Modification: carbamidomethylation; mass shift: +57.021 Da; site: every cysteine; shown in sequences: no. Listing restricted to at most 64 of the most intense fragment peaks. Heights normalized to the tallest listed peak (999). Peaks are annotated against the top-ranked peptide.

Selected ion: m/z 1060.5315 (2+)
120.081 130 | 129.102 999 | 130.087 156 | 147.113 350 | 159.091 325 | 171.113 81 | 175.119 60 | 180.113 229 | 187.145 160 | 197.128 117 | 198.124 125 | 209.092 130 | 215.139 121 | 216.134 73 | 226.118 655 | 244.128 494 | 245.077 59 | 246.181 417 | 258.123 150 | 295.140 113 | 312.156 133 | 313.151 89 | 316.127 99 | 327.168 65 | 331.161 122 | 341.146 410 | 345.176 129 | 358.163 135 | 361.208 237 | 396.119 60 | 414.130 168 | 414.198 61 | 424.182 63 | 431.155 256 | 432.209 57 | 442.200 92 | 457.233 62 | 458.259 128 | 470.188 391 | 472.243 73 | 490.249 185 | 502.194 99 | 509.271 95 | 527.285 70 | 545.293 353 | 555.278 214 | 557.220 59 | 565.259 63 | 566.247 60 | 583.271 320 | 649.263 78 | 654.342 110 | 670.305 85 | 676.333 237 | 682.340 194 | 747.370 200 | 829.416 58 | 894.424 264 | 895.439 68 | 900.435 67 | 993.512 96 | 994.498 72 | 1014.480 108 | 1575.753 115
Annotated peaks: y1 at 147.113, y2 at 246.181, y3 at 361.208, y4 at 490.249, y5 at 676.333, y6 at 747.370, y7 at 894.424, y8 at 993.512, y13 at 1575.753, b2 at 215.139, b4 at 458.259, b5 at 545.293, b9 at 1014.480, y1-H2O at 129.102, y1-NH3 at 130.087, y4-H2O at 472.243, b2-H2O at 197.128, b3-H2O at 312.156, b5-H2O at 527.285, b10-H2O^2 at 555.278, a2 at 187.145, internal SPQ-H2O at 295.140, internal SPQ at 313.151, internal TDK-H2O at 327.168, internal DKS at 331.161, internal PQD at 341.146, internal TDK at 345.176, internal DEL at 358.163, internal WED at 431.155, internal TDKS at 432.209, internal PQDE at 470.188, internal AWED at 502.194, internal PQDEL at 583.271, internal PQDELV at 682.340, imm. F at 120.081, imm. W at 159.091
Hits:
* LTDKSPQDELVFAWEDVK (0.99)
Bond coverage: 12 of 17
Stretches of unproven order: L1-T2, D3-K4, P6-E9

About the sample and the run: The sample: run type: standard. Method used for fragmentation: HCD. Sample: chemically synthesised peptides.